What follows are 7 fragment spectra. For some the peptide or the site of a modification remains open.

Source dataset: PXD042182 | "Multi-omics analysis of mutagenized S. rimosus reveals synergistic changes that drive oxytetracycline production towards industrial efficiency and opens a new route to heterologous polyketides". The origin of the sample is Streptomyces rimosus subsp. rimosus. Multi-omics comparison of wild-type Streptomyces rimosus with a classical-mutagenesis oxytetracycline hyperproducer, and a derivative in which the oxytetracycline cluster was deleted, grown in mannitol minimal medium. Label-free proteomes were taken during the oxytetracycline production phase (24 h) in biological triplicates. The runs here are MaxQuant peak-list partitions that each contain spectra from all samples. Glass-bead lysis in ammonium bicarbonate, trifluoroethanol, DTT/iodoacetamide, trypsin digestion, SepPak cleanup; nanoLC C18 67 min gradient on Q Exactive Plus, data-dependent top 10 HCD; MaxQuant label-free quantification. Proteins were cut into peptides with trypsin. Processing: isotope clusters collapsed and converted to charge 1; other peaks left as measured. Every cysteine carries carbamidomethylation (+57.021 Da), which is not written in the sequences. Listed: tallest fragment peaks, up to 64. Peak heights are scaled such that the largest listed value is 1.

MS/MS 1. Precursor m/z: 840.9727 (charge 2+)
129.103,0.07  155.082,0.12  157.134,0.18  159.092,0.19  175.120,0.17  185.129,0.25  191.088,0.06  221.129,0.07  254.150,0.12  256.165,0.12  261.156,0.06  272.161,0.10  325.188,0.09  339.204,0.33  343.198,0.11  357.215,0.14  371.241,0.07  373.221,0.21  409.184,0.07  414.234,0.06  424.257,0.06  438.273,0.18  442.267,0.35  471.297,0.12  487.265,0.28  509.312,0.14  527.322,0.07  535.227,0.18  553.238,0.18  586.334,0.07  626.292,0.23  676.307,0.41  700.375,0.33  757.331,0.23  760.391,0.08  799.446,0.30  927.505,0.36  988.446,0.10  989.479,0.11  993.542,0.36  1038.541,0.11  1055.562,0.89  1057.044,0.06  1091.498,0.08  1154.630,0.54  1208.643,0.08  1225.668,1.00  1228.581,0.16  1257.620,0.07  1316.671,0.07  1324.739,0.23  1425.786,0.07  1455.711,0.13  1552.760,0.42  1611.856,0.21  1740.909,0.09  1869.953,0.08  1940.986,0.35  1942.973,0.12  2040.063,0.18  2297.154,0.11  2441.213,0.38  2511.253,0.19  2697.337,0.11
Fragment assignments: 175.120 y1+ +R | 373.221 y3+ +PT | 487.265 y4+ +N | 586.334 y5+ +V | 700.375 y6+ +N | 799.446 y7+ +V | 927.505 y8+ +Q | 1055.562 y9+ +Q | 1154.630 y10+ +V | 1225.668 y11+ +A | 1324.739 y12+ +V | 1425.786 y13+ +T | 185.129 b2+ +AI | 256.165 b3+ +A | 357.215 b4+ +T | 527.322 b6+ +VA | 1038.541 y9-NH3+ | 1208.643 y11-NH3+ | 339.204 b4-H2O+ | 438.273 b5-H2O+ | 509.312 b6-H2O+ | 157.134 a2+ | 254.150 ATV-H2O internal | 272.161 ATV internal | 343.198 ATVA internal
Best match: AIATVAVQQVNVNPTR
Estimated confidence: secure
Modifications: none
Bond coverage: 13 of 15
Taxon: Streptomyces rimosus
Precursor neutral mass: 1679.931 Da

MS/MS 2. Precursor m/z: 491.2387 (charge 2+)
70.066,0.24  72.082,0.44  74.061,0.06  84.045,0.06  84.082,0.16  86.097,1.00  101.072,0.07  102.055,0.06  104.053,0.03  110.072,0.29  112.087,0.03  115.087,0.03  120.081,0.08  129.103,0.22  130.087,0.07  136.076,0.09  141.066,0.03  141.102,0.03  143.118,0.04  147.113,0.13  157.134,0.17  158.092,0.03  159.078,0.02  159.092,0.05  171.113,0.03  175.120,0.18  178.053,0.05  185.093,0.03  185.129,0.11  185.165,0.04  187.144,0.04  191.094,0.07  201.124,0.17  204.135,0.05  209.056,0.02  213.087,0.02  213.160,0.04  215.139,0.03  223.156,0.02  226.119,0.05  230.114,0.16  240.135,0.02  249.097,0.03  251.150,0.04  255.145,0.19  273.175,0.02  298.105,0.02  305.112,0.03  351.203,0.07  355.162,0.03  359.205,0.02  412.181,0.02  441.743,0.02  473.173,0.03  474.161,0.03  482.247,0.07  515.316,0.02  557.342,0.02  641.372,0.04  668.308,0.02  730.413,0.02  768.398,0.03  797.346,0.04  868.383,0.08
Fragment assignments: 147.113 y1+ +K | 204.135 y2+ +G | 351.203 y3+ +F | 482.247 y4+ +M | 668.308 y6+ +GE | 797.346 y7+ +E | 868.383 y8+ +A | 185.129 b2+ +LA | 129.103 y1-H2O+ | 130.087 y1-NH3+ | 157.134 a2+ | 84.045 immonium E-H2O | 84.082 immonium K-NH3 | 86.097 immonium L/I | 102.055 immonium E | 104.053 immonium M | 120.081 immonium F
Best match: LAEGEMFGK
Estimated confidence: secure
Modifications: none
Bond coverage: 7 of 8
Taxon: Streptomyces rimosus
Precursor neutral mass: 980.463 Da

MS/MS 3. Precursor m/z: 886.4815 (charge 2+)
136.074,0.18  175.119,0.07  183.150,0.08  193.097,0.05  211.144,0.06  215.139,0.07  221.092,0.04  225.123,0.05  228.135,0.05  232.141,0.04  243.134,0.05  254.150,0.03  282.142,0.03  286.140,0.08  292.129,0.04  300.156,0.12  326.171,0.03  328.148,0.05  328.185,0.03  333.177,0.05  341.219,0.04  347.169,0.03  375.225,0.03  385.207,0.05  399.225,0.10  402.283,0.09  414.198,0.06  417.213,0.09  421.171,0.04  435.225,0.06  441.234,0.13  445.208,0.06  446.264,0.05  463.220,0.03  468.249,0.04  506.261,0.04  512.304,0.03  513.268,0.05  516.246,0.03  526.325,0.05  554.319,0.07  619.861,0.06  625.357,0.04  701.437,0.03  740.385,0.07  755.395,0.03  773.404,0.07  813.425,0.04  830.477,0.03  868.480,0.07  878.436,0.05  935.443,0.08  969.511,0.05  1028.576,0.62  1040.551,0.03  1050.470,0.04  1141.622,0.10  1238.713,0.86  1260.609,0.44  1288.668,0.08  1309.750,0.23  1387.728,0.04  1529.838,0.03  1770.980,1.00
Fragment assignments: 175.119 y1+ +R | 402.283 y3+ +KV | 701.437 y6+ +IAD | 830.477 y7+ +E | 1028.576 y9+ +PT | 1238.713 y11+ +PL | 619.861 y11++ | 1309.750 y12+ +A | 1529.838 y14+ +GY | 243.134 b2+ +EL | 300.156 b3+ +G | 463.220 b4+ +Y | 225.123 b2-H2O+ | 282.142 b3-H2O+ | 445.208 b4-H2O+ | 516.246 b5-H2O+ | 215.139 a2+ | 435.225 a4+ | 183.150 PL-CO internal | 193.097 GY-CO internal | 211.144 PL internal | 221.092 GY internal | 292.129 GYA internal | 441.234 LPTE internal | 136.074 immonium Y
Best match: ELGYAPLPTEIADKVR
Estimated confidence: secure
Modifications: none
Bond coverage: 9 of 15
Taxon: Streptomyces rimosus
Precursor neutral mass: 1770.948 Da

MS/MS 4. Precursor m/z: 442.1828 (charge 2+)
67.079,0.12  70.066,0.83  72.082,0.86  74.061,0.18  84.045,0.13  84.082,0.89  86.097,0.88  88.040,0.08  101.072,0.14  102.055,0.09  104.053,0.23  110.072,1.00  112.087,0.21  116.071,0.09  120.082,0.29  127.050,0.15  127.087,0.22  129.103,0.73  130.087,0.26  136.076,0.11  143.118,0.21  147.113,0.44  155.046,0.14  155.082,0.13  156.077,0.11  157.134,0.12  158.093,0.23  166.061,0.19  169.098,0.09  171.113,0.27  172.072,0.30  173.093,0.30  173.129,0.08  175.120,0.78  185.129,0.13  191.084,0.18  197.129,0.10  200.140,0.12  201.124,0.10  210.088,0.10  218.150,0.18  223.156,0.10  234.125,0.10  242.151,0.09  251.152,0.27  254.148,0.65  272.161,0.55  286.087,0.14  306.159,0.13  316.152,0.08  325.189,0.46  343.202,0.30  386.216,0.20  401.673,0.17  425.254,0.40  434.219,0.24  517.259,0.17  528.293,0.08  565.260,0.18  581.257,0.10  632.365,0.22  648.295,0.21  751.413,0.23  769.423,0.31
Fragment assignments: 175.120 y1+ +R | 306.159 y2+ +M | 434.219 y3+ +Q | 581.257 y4+ +M(+15.99) | 172.072 b2+ +GN | 158.093 y1-NH3+ | 517.259 y4-CH4SO+ | 648.295 y5-CH4SO+ | 155.046 b2-NH3+ | 286.087 b3-NH3+ | 84.045 immonium Q-NH3 | 101.072 immonium Q | 104.053 immonium M | 112.087 immonium R-NH3
Best match: GNMM(+15.99)QMR
Estimated confidence: uncertain
Lower-ranked matches: GNM(+15.99)MQMR [outside chance]
These differ only in where the modification sits.
Taxon: Streptomyces rimosus
Precursor neutral mass: 882.351 Da

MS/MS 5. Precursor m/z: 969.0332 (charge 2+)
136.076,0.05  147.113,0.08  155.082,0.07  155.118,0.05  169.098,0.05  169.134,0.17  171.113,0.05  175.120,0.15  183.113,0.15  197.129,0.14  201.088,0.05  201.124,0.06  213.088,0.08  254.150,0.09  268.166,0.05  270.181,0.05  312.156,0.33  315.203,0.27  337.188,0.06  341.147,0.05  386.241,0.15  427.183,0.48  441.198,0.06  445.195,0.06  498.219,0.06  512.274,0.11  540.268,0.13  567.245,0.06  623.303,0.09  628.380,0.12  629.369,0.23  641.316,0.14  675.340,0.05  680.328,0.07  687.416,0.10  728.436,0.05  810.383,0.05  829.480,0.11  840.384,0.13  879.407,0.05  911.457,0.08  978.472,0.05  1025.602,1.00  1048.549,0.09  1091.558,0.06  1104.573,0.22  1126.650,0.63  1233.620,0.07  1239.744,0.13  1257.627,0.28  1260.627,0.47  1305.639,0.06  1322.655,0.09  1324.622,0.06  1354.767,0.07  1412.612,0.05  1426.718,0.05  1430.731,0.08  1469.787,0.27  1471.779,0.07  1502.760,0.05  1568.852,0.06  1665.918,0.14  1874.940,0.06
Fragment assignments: 147.113 y1+ +K | 315.203 y3+ +PA | 386.241 y4+ +A | 629.369 y7+ +GSV | 728.436 y8+ +V | 829.480 y9+ +T | 1025.602 y11+ +PV | 1126.650 y12+ +T | 1239.744 y13+ +I | 1354.767 y14+ +D | 1469.787 y15+ +D | 1568.852 y16+ +V | 1665.918 y17+ +P | 201.124 b2+ +LS | 183.113 b2-H2O+ | 254.150 b3-H2O+ | 680.328 b7-H2O+ | 169.098 AP internal | 169.134 PV-CO internal | 171.113 VA internal | 197.129 PV internal | 268.166 APV internal | 312.156 PVD internal | 427.183 PVDD internal | 445.195 DDIT internal | 540.268 PVDDI internal | 641.316 PVDDIT internal
Best match: LSAPVDDITPVTVGSVAPAK
Estimated confidence: secure
Modifications: none
Bond coverage: 14 of 19
Taxon: Streptomyces rimosus
Precursor neutral mass: 1936.052 Da

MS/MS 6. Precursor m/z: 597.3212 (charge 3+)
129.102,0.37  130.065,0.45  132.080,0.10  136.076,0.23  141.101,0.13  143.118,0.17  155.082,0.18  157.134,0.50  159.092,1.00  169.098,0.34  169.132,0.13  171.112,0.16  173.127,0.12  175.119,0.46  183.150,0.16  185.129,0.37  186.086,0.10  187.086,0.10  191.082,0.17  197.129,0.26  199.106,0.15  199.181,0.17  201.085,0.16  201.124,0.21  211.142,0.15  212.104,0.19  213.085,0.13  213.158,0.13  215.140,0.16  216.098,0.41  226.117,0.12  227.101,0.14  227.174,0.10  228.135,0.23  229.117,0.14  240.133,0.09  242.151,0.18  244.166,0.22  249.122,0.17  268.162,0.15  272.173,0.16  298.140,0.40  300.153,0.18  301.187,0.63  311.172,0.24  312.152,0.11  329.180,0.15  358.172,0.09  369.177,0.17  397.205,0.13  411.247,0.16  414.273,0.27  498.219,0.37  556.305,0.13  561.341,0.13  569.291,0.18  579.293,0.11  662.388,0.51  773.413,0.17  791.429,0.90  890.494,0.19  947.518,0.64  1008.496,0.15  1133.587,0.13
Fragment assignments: 244.166 y2+ +PK | 301.187 y3+ +G | 414.273 y4+ +L | 561.341 y5+ +F | 662.388 y6+ +T | 791.429 y7+ +E | 890.494 y8+ +V | 947.518 y9+ +G | 1133.587 y10+ +W | 216.098 b2+ +SQ | 329.180 b3+ +L | 556.305 b5+ +NL | 129.102 y1-H2O+ | 773.413 y7-H2O+ | 311.172 b3-H2O+ | 312.152 b3-NH3+ | 159.092 immonium W
Best match: SQLNLTWGVETFLGPK
Estimated confidence: secure
Modifications: none
Bond coverage: 12 of 15
Taxon: Streptomyces rimosus
Precursor neutral mass: 1788.942 Da

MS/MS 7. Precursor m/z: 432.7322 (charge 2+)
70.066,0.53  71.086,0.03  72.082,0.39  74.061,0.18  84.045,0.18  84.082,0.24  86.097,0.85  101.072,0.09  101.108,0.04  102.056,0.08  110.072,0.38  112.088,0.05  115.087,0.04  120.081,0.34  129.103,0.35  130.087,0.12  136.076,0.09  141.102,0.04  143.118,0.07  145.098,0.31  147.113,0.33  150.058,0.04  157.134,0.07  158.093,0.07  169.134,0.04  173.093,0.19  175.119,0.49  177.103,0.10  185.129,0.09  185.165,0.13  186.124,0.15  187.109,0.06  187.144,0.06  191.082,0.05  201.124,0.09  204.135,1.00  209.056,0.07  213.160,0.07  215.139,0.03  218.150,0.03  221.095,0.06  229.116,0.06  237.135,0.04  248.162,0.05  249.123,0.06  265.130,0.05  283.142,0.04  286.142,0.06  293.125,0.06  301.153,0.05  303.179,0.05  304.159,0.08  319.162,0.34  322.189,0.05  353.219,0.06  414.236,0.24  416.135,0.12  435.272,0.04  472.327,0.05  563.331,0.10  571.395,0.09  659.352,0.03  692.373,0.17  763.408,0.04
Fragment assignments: 175.119 y1+ +R | 322.189 y2+ +F | 435.272 y3+ +L | 563.331 y4+ +Q | 692.373 y5+ +E | 763.408 y6+ +A | 173.093 b2+ +TA | 158.093 y1-NH3+ | 74.061 a1+ | 145.098 a2+ | 84.045 immonium E-H2O | 86.097 immonium L/I | 101.072 immonium Q | 102.056 immonium E | 112.088 immonium R-NH3 | 120.081 immonium F
Best match: TAEQLFR
Estimated confidence: secure
Modifications: none
Bond coverage: 6 of 6
Taxon: Streptomyces rimosus
Precursor neutral mass: 863.450 Da